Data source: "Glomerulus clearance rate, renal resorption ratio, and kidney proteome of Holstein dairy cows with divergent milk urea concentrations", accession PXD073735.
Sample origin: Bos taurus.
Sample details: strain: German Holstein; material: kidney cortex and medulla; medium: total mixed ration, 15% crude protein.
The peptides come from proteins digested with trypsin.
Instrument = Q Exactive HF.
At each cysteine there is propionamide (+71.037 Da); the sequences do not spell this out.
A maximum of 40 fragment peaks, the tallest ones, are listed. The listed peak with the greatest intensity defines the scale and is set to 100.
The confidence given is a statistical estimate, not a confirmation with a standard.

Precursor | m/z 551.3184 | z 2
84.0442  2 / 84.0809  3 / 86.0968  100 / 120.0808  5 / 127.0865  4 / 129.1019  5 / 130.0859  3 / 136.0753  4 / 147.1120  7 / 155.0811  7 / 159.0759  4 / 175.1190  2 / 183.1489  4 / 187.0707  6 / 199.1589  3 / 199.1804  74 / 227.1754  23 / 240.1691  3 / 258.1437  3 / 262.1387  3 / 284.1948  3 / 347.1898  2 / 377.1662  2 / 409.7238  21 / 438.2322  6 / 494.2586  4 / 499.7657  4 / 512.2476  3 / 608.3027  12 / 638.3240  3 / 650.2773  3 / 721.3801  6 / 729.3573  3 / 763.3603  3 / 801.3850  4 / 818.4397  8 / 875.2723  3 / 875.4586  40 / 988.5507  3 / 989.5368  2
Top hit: LLGPINFAEK (confidence 99%)
PTMs: none | Calculated mass: 1100.6230 Da | Mass error: -0.7 ppm | Cleavages seen: 8 of 9 | Protein match: Solute carrier family 13 member 2 (SLC13A2, A0AAA9TIC9) | Measured neutral mass: 1100.622 Da | Stretches of unproven order: A8-E9
Ion assignments: imm. E-H2O 84.0442, imm. K-NH3 84.0809, imm. L/I 86.0968, imm. F 120.0808, internal GP-CO 127.0865, y(1)-H2O 129.1019, y(1)-NH3 130.0859, y(1) 147.1120, internal GP 155.0811, a(2) 199.1804, b(2) 227.1754, y(2)-H2O 258.1437, b(3) 284.1948, y(3) 347.1898, y(7)^2+ 409.7238, y(8)^2+ 438.2322, y(4) 494.2586, y(5) 608.3027, y(6) 721.3801, y(7) 818.4397, y(8) 875.4586, y(9) 988.5507